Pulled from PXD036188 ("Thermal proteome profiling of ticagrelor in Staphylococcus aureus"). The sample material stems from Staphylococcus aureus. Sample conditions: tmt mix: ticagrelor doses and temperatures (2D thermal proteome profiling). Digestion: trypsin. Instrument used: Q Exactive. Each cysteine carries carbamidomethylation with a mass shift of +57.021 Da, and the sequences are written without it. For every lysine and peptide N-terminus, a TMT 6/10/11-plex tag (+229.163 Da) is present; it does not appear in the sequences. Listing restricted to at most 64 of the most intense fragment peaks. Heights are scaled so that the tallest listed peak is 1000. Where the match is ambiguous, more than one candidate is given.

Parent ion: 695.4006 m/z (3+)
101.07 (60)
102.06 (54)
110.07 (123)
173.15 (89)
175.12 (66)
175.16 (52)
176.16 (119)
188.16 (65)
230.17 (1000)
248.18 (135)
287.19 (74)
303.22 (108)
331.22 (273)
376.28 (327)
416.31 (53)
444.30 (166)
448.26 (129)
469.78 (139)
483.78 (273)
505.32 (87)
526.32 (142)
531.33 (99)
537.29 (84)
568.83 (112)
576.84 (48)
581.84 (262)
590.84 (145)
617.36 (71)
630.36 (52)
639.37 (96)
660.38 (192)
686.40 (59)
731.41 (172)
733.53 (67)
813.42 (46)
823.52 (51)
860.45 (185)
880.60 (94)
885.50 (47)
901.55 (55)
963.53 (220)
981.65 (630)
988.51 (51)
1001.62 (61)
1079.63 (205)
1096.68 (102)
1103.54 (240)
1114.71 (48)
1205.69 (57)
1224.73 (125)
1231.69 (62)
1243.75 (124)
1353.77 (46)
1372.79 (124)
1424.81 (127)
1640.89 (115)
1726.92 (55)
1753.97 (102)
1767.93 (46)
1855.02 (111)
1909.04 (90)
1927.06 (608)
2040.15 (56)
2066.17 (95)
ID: TLSEAEQDTFKK, secure
Mods: only the fixed ones; Theoretical neutral mass: 2083.1770 Da; Error: +1.4 ppm; Matched intensity: 49%; Backbone bonds with an ion: 11 of 11
Annotation:
- 230.17: cleaved tag
- 981.65: y(4)
- 376.28: y(1)
- 331.22: b(1)
- 1103.54: b(8)
- 660.38: b(4)
- 860.45: b(6)
- 731.41: b(5)
- 444.30: b(2)
- 1424.81: y(8)
- 1224.73: y(6)
- 1640.89: y(10)
- 303.22: a(1)
- 1753.97: y(11)
- 1096.68: y(5)
- 531.33: b(3)
- 880.60: y(3)
- 733.53: y(2)
- 101.07: imm. Q
- 102.06: imm. E
- 416.31: a(2)
- 988.51: b(7)
- 1353.77: y(7)